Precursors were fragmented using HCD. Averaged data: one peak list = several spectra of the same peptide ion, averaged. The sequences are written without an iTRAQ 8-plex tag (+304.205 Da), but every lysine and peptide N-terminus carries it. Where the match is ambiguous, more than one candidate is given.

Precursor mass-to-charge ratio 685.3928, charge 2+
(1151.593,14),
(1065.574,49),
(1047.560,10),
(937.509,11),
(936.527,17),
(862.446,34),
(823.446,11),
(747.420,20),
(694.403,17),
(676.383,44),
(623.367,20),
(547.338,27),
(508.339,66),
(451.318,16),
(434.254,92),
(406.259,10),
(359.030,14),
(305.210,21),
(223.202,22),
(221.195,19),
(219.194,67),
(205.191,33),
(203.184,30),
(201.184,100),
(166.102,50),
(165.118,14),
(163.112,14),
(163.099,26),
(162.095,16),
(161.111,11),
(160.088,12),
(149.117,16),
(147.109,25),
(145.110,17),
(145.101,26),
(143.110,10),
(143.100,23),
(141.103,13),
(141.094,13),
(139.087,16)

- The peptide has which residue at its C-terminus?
  Residue: lysine (K).

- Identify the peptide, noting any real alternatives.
  ELEAN(+0.98)GK [0.99]

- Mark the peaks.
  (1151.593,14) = unassigned,
(1065.574,49) = unassigned,
(1047.560,10) = unassigned,
(937.509,11) = unassigned,
(936.527,17) = y(6),
(862.446,34) = b(5),
(823.446,11) = y(5),
(747.420,20) = b(4),
(694.403,17) = y(4),
(676.383,44) = b(3),
(623.367,20) = y(3),
(547.338,27) = b(2),
(508.339,66) = y(2),
(451.318,16) = y(1),
(434.254,92) = b(1),
(406.259,10) = a(1),
(359.030,14) = unassigned,
(305.210,21) = cleaved tag,
(223.202,22) = unassigned,
(221.195,19) = unassigned,
(219.194,67) = unassigned,
(205.191,33) = unassigned,
(203.184,30) = unassigned,
(201.184,100) = unassigned,
(166.102,50) = unassigned,
(165.118,14) = unassigned,
(163.112,14) = unassigned,
(163.099,26) = unassigned,
(162.095,16) = unassigned,
(161.111,11) = unassigned,
(160.088,12) = unassigned,
(149.117,16) = unassigned,
(147.109,25) = unassigned,
(145.110,17) = unassigned,
(145.101,26) = unassigned,
(143.110,10) = unassigned,
(143.100,23) = unassigned,
(141.103,13) = unassigned,
(141.094,13) = unassigned,
(139.087,16) = unassigned

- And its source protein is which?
  DNA-directed RNA polymerase subunit beta' (rpoC, P0A8T7), residues 1291 to 1297.